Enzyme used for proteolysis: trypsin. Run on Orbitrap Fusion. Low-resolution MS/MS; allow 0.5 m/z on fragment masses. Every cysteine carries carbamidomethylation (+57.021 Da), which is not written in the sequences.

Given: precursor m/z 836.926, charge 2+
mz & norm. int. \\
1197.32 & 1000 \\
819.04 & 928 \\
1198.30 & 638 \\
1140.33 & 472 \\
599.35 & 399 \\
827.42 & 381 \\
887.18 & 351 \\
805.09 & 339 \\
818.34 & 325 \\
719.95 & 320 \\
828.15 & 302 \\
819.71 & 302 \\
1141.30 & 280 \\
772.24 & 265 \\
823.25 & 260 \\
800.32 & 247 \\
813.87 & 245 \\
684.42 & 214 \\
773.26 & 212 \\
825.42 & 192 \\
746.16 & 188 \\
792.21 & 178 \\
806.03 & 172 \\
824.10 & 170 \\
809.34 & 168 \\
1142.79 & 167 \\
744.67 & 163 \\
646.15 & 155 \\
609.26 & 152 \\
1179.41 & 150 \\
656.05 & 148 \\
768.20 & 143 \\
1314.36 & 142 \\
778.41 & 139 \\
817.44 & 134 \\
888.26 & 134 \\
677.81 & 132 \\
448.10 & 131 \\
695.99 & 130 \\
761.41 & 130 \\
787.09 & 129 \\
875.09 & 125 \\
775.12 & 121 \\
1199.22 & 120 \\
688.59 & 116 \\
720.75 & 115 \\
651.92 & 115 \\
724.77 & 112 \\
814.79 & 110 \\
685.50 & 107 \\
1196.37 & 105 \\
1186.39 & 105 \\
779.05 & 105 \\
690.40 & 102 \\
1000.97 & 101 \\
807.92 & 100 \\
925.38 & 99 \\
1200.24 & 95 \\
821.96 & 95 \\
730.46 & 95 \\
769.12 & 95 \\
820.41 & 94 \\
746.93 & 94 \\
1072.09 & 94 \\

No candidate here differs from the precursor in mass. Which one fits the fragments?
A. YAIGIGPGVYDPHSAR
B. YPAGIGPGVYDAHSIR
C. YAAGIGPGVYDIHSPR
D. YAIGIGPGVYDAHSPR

C. Matches among the b and y ions: 2 for A, 1 for B, 10 for C and 3 for D.

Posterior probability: 0.99
Labelled peaks: 448.10 (a5), 599.35 (y11^2+), 609.26 (y5), 684.42 (y13^2+), 719.95 (y14^2+), 768.20 (b9-H2O), 827.42 (p-H2O^2+), 887.18 (y7), 888.26 (y7 isotope), 1140.33 (y10), 1141.30 (y10 isotope), 1179.41 (y11-H2O), 1197.32 (y11), 1198.30 (y11 isotope), 1314.36 (b13)